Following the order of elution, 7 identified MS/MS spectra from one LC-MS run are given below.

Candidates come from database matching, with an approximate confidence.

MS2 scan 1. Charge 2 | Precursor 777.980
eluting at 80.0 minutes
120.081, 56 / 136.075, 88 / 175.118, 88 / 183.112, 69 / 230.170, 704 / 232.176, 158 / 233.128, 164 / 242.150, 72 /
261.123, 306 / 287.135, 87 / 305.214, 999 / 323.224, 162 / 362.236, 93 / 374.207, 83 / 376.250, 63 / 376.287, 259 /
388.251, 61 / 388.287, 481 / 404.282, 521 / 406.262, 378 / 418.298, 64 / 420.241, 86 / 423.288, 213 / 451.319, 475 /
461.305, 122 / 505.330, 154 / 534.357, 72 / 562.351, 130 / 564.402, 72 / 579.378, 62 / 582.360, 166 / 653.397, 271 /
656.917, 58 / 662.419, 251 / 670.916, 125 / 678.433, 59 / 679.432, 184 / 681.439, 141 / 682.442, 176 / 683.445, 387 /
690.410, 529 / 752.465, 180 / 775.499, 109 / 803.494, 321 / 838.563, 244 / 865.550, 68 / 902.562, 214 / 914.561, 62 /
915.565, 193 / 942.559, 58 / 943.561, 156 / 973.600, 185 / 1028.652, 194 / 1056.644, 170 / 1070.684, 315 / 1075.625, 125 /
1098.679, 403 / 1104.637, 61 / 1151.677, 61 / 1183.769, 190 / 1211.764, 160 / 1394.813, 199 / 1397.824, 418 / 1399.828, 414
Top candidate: [+304.2071]-VTGQIVAMK[+304.2071] (prob. 0.99)
Formula: C57[13C]14H125N13[15N]4O18S; Cleavages seen: 8 of 8; Observed mass: 1553.945 Da
Ion assignments:
120.081, 56 "?" / 136.075, 88 "?" / 175.118, 88 "?" / 183.112, 69 "?" / 230.170, 704 "?" / 232.176, 158 "?" / 233.128, 164 "?" / 242.150, 72 "?" /
261.123, 306 "?" / 287.135, 87 "TGQ internal" / 305.214, 999 "intact tag" / 323.224, 162 "?" / 362.236, 93 "?" / 374.207, 83 "?" / 376.250, 63 "?" / 376.287, 259 "a1" /
388.251, 61 "?" / 388.287, 481 "?" / 404.282, 521 "b1" / 406.262, 378 "?" / 418.298, 64 "?" / 420.241, 86 "?" / 423.288, 213 "?" / 451.319, 475 "y1" /
461.305, 122 "?" / 505.330, 154 "b2" / 534.357, 72 "a3" / 562.351, 130 "b3" / 564.402, 72 "?" / 579.378, 62 "?" / 582.360, 166 "y2" / 653.397, 271 "y3" /
656.917, 58 "?" / 662.419, 251 "a4" / 670.916, 125 "?" / 678.433, 59 "?" / 679.432, 184 "?" / 681.439, 141 "?" / 682.442, 176 "?" / 683.445, 387 "?" /
690.410, 529 "b4" / 752.465, 180 "y4" / 775.499, 109 "a5" / 803.494, 321 "b5" / 838.563, 244 "?" / 865.550, 68 "y5" / 902.562, 214 "b6" / 914.561, 62 "?" /
915.565, 193 "?" / 942.559, 58 "?" / 943.561, 156 "?" / 973.600, 185 "b7" / 1028.652, 194 "?" / 1056.644, 170 "?" / 1070.684, 315 "?" / 1075.625, 125 "?" /
1098.679, 403 "?" / 1104.637, 61 "b8" / 1151.677, 61 "y8" / 1183.769, 190 "?" / 1211.764, 160 "?" / 1394.813, 199 "?" / 1397.824, 418 "?" / 1399.828, 414 "?"

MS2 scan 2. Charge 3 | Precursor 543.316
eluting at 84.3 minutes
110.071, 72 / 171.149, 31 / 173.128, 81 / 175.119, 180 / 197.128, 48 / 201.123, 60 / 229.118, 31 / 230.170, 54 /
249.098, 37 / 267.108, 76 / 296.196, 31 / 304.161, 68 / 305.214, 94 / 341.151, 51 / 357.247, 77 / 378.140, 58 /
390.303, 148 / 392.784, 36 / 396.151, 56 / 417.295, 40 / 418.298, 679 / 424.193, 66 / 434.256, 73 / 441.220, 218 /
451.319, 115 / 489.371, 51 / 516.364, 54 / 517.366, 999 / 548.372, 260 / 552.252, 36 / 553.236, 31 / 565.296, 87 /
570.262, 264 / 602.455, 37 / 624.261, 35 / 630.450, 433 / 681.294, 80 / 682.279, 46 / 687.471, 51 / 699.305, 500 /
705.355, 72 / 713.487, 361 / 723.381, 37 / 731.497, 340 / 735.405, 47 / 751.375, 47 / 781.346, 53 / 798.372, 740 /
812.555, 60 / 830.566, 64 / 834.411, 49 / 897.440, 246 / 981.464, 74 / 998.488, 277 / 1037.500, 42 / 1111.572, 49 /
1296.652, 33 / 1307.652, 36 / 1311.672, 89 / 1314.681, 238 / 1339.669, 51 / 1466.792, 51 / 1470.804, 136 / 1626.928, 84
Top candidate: [+304.2071]-IVITVVEEHER (prob. 0.99)
Formula: C66[13C]7H123N17[15N]2O22; Cleavages seen: 10 of 10; Observed mass: 1626.926 Da
Ion assignments:
110.071, 72 "Imm-H" / 171.149, 31 "?" / 173.128, 81 "TV-CO internal" / 175.119, 180 "y1" / 197.128, 48 "?" / 201.123, 60 "TV internal" / 229.118, 31 "VE internal" / 230.170, 54 "?" /
249.098, 37 "EH-H2O internal" / 267.108, 76 "EH internal" / 296.196, 31 "?" / 304.161, 68 "y2" / 305.214, 94 "intact tag" / 341.151, 51 "y5-H2O²⁺" / 357.247, 77 "?" / 378.140, 58 "EEH-H2O internal" /
390.303, 148 "a1" / 392.784, 36 "?" / 396.151, 56 "EEH internal" / 417.295, 40 "?" / 418.298, 679 "b1" / 424.193, 66 "y3-NH3" / 434.256, 73 "?" / 441.220, 218 "y3" /
451.319, 115 "?" / 489.371, 51 "a2" / 516.364, 54 "?" / 517.366, 999 "b2" / 548.372, 260 "?" / 552.252, 36 "y4-H2O" / 553.236, 31 "y4-NH3" / 565.296, 87 "?" /
570.262, 264 "y4" / 602.455, 37 "a3" / 624.261, 35 "?" / 630.450, 433 "b3" / 681.294, 80 "y5-H2O" / 682.279, 46 "y5-NH3" / 687.471, 51 "?" / 699.305, 500 "y5" /
705.355, 72 "?" / 713.487, 361 "b4-H2O" / 723.381, 37 "?" / 731.497, 340 "b4" / 735.405, 47 "?" / 751.375, 47 "?" / 781.346, 53 "y6-NH3" / 798.372, 740 "y6" /
812.555, 60 "b5-H2O" / 830.566, 64 "b5" / 834.411, 49 "?" / 897.440, 246 "y7" / 981.464, 74 "y8-NH3" / 998.488, 277 "y8" / 1037.500, 42 "?" / 1111.572, 49 "y9" /
1296.652, 33 "?" / 1307.652, 36 "?" / 1311.672, 89 "?" / 1314.681, 238 "?" / 1339.669, 51 "?" / 1466.792, 51 "?" / 1470.804, 136 "?" / 1626.928, 84 "?"

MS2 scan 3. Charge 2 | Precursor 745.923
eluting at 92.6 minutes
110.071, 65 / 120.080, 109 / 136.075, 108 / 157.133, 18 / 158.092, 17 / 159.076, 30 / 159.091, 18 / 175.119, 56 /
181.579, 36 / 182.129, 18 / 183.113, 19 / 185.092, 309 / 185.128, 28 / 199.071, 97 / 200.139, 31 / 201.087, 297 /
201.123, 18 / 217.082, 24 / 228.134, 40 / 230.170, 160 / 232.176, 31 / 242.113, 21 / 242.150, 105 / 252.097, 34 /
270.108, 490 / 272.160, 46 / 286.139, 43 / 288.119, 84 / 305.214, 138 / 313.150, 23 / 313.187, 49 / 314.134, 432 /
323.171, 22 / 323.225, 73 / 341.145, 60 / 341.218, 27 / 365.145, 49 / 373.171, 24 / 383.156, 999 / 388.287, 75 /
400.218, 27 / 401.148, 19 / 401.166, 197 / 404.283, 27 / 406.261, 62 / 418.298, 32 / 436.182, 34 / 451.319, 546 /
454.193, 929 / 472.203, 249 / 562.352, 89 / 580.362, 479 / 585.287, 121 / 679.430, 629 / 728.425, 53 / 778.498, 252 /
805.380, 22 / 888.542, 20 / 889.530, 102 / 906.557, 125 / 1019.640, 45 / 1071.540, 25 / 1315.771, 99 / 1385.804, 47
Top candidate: [+42.0106]-AAESALQVVEK[+304.2071] (prob. 0.99)
Formula: C59[13C]7H112N14[15N]2O22; Cleavages seen: 9 of 10; Observed mass: 1489.831 Da
Ion assignments:
110.071, 65 "?" / 120.080, 109 "?" / 136.075, 108 "?" / 157.133, 18 "AL-CO internal" / 158.092, 17 "?" / 159.076, 30 "SA internal" / 159.091, 18 "?" / 175.119, 56 "?" /
181.579, 36 "?" / 182.129, 18 "?" / 183.113, 19 "?" / 185.092, 309 "b2" / 185.128, 28 "AL internal" / 199.071, 97 "ES-H2O internal" / 200.139, 31 "QV-CO internal" / 201.087, 297 "AE internal" /
201.123, 18 "?" / 217.082, 24 "ES internal" / 228.134, 40 "QV internal" / 230.170, 160 "?" / 232.176, 31 "?" / 242.113, 21 "?" / 242.150, 105 "LQ internal" / 252.097, 34 "?" /
270.108, 490 "AES-H2O internal" / 272.160, 46 "SAL internal" / 286.139, 43 "a3" / 288.119, 84 "AES internal" / 305.214, 138 "intact tag" / 313.150, 23 "?" / 313.187, 49 "ALQ internal" / 314.134, 432 "b3" /
323.171, 22 "?" / 323.225, 73 "?" / 341.145, 60 "?" / 341.218, 27 "LQV internal" / 365.145, 49 "?" / 373.171, 24 "a4" / 383.156, 999 "b4-H2O" / 388.287, 75 "?" /
400.218, 27 "SALQ internal" / 401.148, 19 "?" / 401.166, 197 "b4" / 404.283, 27 "?" / 406.261, 62 "?" / 418.298, 32 "?" / 436.182, 34 "?" / 451.319, 546 "y1" /
454.193, 929 "b5-H2O" / 472.203, 249 "b5" / 562.352, 89 "y2-H2O" / 580.362, 479 "y2" / 585.287, 121 "b6" / 679.430, 629 "y3" / 728.425, 53 "?" / 778.498, 252 "y4" /
805.380, 22 "?" / 888.542, 20 "y5-H2O" / 889.530, 102 "y5-NH3" / 906.557, 125 "y5" / 1019.640, 45 "y6" / 1071.540, 25 "?" / 1315.771, 99 "?" / 1385.804, 47 "?"

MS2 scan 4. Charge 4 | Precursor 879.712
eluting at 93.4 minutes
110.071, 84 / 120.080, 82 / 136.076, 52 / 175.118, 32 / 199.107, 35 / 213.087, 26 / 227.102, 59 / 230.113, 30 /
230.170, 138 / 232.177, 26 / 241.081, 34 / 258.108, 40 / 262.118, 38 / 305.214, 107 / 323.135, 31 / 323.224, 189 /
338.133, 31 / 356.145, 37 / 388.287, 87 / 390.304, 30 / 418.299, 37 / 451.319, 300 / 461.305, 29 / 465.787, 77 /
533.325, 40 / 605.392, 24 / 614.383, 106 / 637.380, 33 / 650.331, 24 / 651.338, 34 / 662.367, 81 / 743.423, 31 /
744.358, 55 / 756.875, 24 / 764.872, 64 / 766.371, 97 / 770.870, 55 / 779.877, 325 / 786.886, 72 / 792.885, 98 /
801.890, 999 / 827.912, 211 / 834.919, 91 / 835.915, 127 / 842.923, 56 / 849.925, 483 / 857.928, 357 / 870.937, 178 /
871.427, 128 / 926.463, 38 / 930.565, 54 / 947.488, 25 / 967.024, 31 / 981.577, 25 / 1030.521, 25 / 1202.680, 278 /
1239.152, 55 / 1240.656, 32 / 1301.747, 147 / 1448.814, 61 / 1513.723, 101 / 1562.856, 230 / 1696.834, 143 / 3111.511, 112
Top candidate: [+304.2071]-RLLGADSANVFNIQEPEETAANQEYK[+304.2071] (prob. 0.90)
Formula: C141[13C]14H245N37[15N]4O51; Cleavages seen: 9 of 25; Observed mass: 3514.819 Da
Ion assignments:
110.071, 84 "?" / 120.080, 82 "Imm-F" / 136.076, 52 "Imm-Y" / 175.118, 32 "?" / 199.107, 35 "?" / 213.087, 26 "?" / 227.102, 59 "?" / 230.113, 30 "?" /
230.170, 138 "?" / 232.177, 26 "?" / 241.081, 34 "?" / 258.108, 40 "?" / 262.118, 38 "?" / 305.214, 107 "intact tag" / 323.135, 31 "?" / 323.224, 189 "?" /
338.133, 31 "EPE-H2O internal" / 356.145, 37 "EPE internal" / 388.287, 87 "?" / 390.304, 30 "?" / 418.299, 37 "?" / 451.319, 300 "y1" / 461.305, 29 "?" / 465.787, 77 "b6²⁺" /
533.325, 40 "?" / 605.392, 24 "?" / 614.383, 106 "y2" / 637.380, 33 "?" / 650.331, 24 "?" / 651.338, 34 "?" / 662.367, 81 "?" / 743.423, 31 "y3" /
744.358, 55 "?" / 756.875, 24 "?" / 764.872, 64 "?" / 766.371, 97 "?" / 770.870, 55 "?" / 779.877, 325 "?" / 786.886, 72 "?" / 792.885, 98 "?" /
801.890, 999 "?" / 827.912, 211 "?" / 834.919, 91 "?" / 835.915, 127 "?" / 842.923, 56 "?" / 849.925, 483 "?" / 857.928, 357 "?" / 870.937, 178 "?" /
871.427, 128 "?" / 926.463, 38 "?" / 930.565, 54 "b6" / 947.488, 25 "?" / 967.024, 31 "b15²⁺" / 981.577, 25 "?" / 1030.521, 25 "?" / 1202.680, 278 "b9" /
1239.152, 55 "?" / 1240.656, 32 "?" / 1301.747, 147 "b10" / 1448.814, 61 "b11" / 1513.723, 101 "?" / 1562.856, 230 "b12" / 1696.834, 143 "?" / 3111.511, 112 "?"

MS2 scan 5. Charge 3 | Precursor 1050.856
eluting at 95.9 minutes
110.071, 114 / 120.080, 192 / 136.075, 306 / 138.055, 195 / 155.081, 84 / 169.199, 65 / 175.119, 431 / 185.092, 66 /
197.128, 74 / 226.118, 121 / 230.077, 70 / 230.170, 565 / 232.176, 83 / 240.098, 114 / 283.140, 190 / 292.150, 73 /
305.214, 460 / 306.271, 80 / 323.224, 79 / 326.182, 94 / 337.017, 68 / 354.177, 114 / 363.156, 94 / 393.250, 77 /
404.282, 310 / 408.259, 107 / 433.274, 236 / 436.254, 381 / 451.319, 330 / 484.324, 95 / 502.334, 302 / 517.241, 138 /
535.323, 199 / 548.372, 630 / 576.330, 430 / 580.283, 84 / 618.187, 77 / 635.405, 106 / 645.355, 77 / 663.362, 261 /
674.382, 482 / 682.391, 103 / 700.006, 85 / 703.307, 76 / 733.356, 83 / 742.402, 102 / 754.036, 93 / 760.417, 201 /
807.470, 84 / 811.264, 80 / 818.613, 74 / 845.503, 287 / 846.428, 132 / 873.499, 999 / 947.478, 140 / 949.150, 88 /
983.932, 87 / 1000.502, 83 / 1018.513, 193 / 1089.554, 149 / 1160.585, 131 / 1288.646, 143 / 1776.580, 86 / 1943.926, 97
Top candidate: [+304.2071]-VGDSPIPGAGAYADDTAGAAAATGDGDTLLR (prob. 0.90)
Formula: C127[13C]7H213N35[15N]2O50; Cleavages seen: 14 of 30; Observed mass: 3149.546 Da
Ion assignments:
110.071, 114 "?" / 120.080, 192 "?" / 136.075, 306 "Imm-Y" / 138.055, 195 "?" / 155.081, 84 "PG internal" / 169.199, 65 "?" / 175.119, 431 "y1" / 185.092, 66 "SP internal" /
197.128, 74 "?" / 226.118, 121 "PGA internal" / 230.077, 70 "GDG internal" / 230.170, 565 "?" / 232.176, 83 "?" / 240.098, 114 "?" / 283.140, 190 "PGAG internal" / 292.150, 73 "?" /
305.214, 460 "intact tag" / 306.271, 80 "?" / 323.224, 79 "?" / 326.182, 94 "?" / 337.017, 68 "?" / 354.177, 114 "PGAGA internal" / 363.156, 94 "?" / 393.250, 77 "?" /
404.282, 310 "b1" / 408.259, 107 "?" / 433.274, 236 "?" / 436.254, 381 "PIPGA internal" / 451.319, 330 "?" / 484.324, 95 "y4-H2O" / 502.334, 302 "y4" / 517.241, 138 "PGAGAY internal" /
535.323, 199 "?" / 548.372, 630 "?" / 576.330, 430 "b3" / 580.283, 84 "?" / 618.187, 77 "?" / 635.405, 106 "?" / 645.355, 77 "b4-H2O" / 663.362, 261 "b4" /
674.382, 482 "y6" / 682.391, 103 "?" / 700.006, 85 "?" / 703.307, 76 "?" / 733.356, 83 "?" / 742.402, 102 "b5-H2O" / 754.036, 93 "?" / 760.417, 201 "b5" /
807.470, 84 "?" / 811.264, 80 "?" / 818.613, 74 "?" / 845.503, 287 "a6" / 846.428, 132 "y8" / 873.499, 999 "b6" / 947.478, 140 "y9" / 949.150, 88 "?" /
983.932, 87 "?" / 1000.502, 83 "y10-H2O" / 1018.513, 193 "y10" / 1089.554, 149 "y11" / 1160.585, 131 "y12" / 1288.646, 143 "y14" / 1776.580, 86 "?" / 1943.926, 97 "?"

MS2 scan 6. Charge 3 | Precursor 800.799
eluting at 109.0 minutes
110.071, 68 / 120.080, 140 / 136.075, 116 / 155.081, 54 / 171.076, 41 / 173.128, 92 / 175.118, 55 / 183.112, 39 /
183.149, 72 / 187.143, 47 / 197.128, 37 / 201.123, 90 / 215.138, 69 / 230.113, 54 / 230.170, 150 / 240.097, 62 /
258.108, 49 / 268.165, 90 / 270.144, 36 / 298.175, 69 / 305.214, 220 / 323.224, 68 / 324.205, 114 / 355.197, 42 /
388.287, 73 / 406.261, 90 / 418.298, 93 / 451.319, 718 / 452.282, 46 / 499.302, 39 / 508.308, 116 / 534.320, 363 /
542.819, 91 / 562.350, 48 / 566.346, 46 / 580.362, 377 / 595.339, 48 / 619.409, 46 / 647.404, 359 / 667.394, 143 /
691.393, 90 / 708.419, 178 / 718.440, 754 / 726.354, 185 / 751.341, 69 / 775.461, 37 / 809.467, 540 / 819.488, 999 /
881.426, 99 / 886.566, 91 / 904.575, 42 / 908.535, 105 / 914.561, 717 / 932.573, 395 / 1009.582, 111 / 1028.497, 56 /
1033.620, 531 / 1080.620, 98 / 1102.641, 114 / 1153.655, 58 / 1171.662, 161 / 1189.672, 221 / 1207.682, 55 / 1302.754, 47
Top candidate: [+304.2071]-TQLATLTSSLATVTQEK[+304.2071] (prob. 0.99)
Formula: C92[13C]14H184N22[15N]4O35; Cleavages seen: 15 of 16; Observed mass: 2399.375 Da
Ion assignments:
110.071, 68 "?" / 120.080, 140 "?" / 136.075, 116 "?" / 155.081, 54 "?" / 171.076, 41 "?" / 173.128, 92 "SL-CO internal" / 175.118, 55 "?" / 183.112, 39 "SL-H2O internal" /
183.149, 72 "?" / 187.143, 47 "TL-CO internal" / 197.128, 37 "TL-H2O internal" / 201.123, 90 "SL internal" / 215.138, 69 "TL internal" / 230.113, 54 "TQ internal" / 230.170, 150 "?" / 240.097, 62 "QE-H2O internal" /
258.108, 49 "QE internal" / 268.165, 90 "?" / 270.144, 36 "?" / 298.175, 69 "?" / 305.214, 220 "intact tag" / 323.224, 68 "?" / 324.205, 114 "?" / 355.197, 42 "?" /
388.287, 73 "?" / 406.261, 90 "b1" / 418.298, 93 "?" / 451.319, 718 "y1" / 452.282, 46 "?" / 499.302, 39 "?" / 508.308, 116 "?" / 534.320, 363 "b2" /
542.819, 91 "?" / 562.350, 48 "y2-H2O" / 566.346, 46 "?" / 580.362, 377 "y2" / 595.339, 48 "?" / 619.409, 46 "a3" / 647.404, 359 "b3" / 667.394, 143 "?" /
691.393, 90 "y3-NH3" / 708.419, 178 "y3" / 718.440, 754 "b4" / 726.354, 185 "?" / 751.341, 69 "?" / 775.461, 37 "?" / 809.467, 540 "y4" / 819.488, 999 "b5" /
881.426, 99 "?" / 886.566, 91 "?" / 904.575, 42 "a6" / 908.535, 105 "y5" / 914.561, 717 "b6-H2O" / 932.573, 395 "b6" / 1009.582, 111 "y6" / 1028.497, 56 "?" /
1033.620, 531 "b7" / 1080.620, 98 "y7" / 1102.641, 114 "b8-H2O" / 1153.655, 58 "?" / 1171.662, 161 "?" / 1189.672, 221 "b9-H2O" / 1207.682, 55 "b9" / 1302.754, 47 "b10-H2O"

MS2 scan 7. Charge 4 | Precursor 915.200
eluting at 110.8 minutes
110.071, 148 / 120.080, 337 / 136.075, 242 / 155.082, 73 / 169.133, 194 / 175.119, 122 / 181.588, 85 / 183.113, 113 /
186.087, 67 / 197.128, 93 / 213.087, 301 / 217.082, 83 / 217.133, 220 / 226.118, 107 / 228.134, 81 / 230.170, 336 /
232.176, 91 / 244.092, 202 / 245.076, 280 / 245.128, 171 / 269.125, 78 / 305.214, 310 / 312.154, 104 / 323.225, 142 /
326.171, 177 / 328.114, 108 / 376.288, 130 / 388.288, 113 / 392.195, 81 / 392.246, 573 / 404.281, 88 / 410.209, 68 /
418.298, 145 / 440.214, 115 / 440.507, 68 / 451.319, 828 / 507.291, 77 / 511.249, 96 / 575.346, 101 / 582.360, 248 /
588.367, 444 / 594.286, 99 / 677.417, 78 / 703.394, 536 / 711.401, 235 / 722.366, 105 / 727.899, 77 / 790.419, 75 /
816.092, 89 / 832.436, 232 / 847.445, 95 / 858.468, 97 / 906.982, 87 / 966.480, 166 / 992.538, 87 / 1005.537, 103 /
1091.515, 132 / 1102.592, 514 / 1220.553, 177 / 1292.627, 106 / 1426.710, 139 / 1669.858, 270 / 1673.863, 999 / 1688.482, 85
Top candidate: [+304.2071]-SPVDESGDEVQDPDVPVENATAPFFEMK[+304.2071] (prob. 0.90)
Formula: C148[13C]14H247N33[15N]4O56S; Cleavages seen: 12 of 27; Observed mass: 3656.771 Da
Ion assignments:
110.071, 148 "?" / 120.080, 337 "Imm-F" / 136.075, 242 "?" / 155.082, 73 "?" / 169.133, 194 "?" / 175.119, 122 "?" / 181.588, 85 "?" / 183.113, 113 "?" /
186.087, 67 "?" / 197.128, 93 "?" / 213.087, 301 "?" / 217.082, 83 "?" / 217.133, 220 "?" / 226.118, 107 "?" / 228.134, 81 "?" / 230.170, 336 "?" /
232.176, 91 "?" / 244.092, 202 "?" / 245.076, 280 "?" / 245.128, 171 "?" / 269.125, 78 "?" / 305.214, 310 "intact tag" / 312.154, 104 "PVD internal" / 323.225, 142 "?" /
326.171, 177 "PVE internal" / 328.114, 108 "DPD internal" / 376.288, 130 "?" / 388.288, 113 "?" / 392.195, 81 "PFF internal" / 392.246, 573 "b1" / 404.281, 88 "?" / 410.209, 68 "?" /
418.298, 145 "?" / 440.214, 115 "VQDP internal" / 440.507, 68 "?" / 451.319, 828 "y1" / 507.291, 77 "?" / 511.249, 96 "PVENA internal" / 575.346, 101 "?" / 582.360, 248 "y2" /
588.367, 444 "b3" / 594.286, 99 "?" / 677.417, 78 "?" / 703.394, 536 "b4" / 711.401, 235 "y3" / 722.366, 105 "?" / 727.899, 77 "?" / 790.419, 75 "?" /
816.092, 89 "?" / 832.436, 232 "b5" / 847.445, 95 "?" / 858.468, 97 "y4" / 906.982, 87 "?" / 966.480, 166 "?" / 992.538, 87 "?" / 1005.537, 103 "y5" /
1091.515, 132 "b8" / 1102.592, 514 "y6" / 1220.553, 177 "b9" / 1292.627, 106 "?" / 1426.710, 139 "?" / 1669.858, 270 "y12-H2O" / 1673.863, 999 "?" / 1688.482, 85 "?"

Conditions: The sample was sourced from Mus musculus. Sample details: material: chondrocytes; extract: total protein (unenriched); fraction: 04. Digestion: trypsin. The peptides were measured on Orbitrap Fusion Lumos.